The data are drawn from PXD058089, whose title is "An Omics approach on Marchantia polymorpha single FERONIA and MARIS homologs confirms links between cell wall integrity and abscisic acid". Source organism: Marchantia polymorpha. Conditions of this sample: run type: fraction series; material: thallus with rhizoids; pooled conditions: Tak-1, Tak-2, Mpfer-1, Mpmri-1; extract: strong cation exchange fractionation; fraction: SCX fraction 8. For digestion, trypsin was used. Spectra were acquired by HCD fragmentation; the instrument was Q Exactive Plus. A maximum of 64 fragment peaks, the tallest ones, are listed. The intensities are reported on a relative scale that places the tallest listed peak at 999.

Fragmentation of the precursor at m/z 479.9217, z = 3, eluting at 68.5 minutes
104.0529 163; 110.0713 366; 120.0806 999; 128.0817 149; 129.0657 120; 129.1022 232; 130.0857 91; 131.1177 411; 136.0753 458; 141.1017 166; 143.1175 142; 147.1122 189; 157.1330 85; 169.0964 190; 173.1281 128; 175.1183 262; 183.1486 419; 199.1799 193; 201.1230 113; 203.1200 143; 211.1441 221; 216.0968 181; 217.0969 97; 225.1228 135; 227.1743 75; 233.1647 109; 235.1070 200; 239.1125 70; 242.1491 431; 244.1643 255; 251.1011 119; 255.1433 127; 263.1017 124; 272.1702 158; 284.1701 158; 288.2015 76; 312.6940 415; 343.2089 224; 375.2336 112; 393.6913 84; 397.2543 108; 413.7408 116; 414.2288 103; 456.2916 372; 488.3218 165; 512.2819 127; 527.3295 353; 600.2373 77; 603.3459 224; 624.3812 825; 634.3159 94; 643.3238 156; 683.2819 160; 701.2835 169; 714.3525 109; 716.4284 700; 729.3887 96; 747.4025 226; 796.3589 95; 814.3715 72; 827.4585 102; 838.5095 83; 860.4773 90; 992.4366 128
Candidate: FDAEHTIPAIAPR
Confidence: almost certain
Modifications: none; Elemental formula: C65H100N18O19; Mass error: +1.4 ppm; Share of listed intensity explained: 39%; Backbone bonds with an ion: 9 of 12; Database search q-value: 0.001; Observed mass: 1436.743 Da
Interpreted peaks: imm. H (110.0713) | imm. F (120.0806) | y1 (175.1183) | a2 (235.1070) | y2-NH3 (255.1433) | b2 (263.1017) | y2 (272.1702) | y6^2 (312.6940) | y3 (343.2089) | y4 (456.2916) | y5 (527.3295) | b5 (600.2373) | y6 (624.3812) | b6-H2O (683.2819) | b6 (701.2835) | b7-H2O (796.3589) | b7 (814.3715) | y8 (838.5095)